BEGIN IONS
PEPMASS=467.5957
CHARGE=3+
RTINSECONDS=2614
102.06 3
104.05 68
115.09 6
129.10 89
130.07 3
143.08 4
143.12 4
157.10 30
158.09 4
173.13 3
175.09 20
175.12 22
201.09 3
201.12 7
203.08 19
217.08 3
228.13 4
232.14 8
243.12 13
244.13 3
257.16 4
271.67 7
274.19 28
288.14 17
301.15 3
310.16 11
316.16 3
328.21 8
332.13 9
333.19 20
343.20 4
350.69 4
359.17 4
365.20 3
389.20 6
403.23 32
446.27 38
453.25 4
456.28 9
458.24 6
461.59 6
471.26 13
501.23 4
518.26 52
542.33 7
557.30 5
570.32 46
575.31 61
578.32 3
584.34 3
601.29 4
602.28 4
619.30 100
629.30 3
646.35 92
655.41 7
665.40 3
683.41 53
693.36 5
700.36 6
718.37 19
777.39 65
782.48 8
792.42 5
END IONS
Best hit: GGIKDVLVTN[Deamidated]EVR
Confidence: secure
Modified residues: deamidation on N10; Formula: C60H105N17O21; Theoretical neutral mass: 1399.7671 Da; Precursor error: -1.3 ppm; Bond coverage: 9 of 12; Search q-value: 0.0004; Source protein: 3-hydroxy-D-aspartate aldolase (bhcC, A1B8Z1); Location: 96-108; Protein's organism: Paracoccus denitrificans; Residues the ladder does not order: G1-I3, K4-D5
Ions assigned: 619.30 y5, 683.41 b7, 518.26 y4, 570.32 b6, 403.23 y3, 274.19 y2, 175.12 y1, 718.37 y6, 471.26 b5, 310.16 y5++, 456.28 IKDV internal, 782.48 b8, 655.41 a7, 542.33 a6, 461.59 p-H2O+++, 700.36 y6-H2O, 601.29 y5-H2O, 257.16 y2-NH3, 350.69 y6-H2O++, 602.28 y5-NH3, 453.25 b5-H2O, 228.13 b3, 343.20 KDV internal, 158.09 y1-NH3, 501.23 y4-NH3, 301.15 y5-H2O++, 665.40 b7-H2O, 578.32 y10-H2O++, 102.06 imm(E)

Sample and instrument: Sample origin: Paracoccus denitrificans SD1. Recorded for this sample: material: cells. Proteolysis: trypsin. Run on Orbitrap Exploris 480, fragmented with HCD.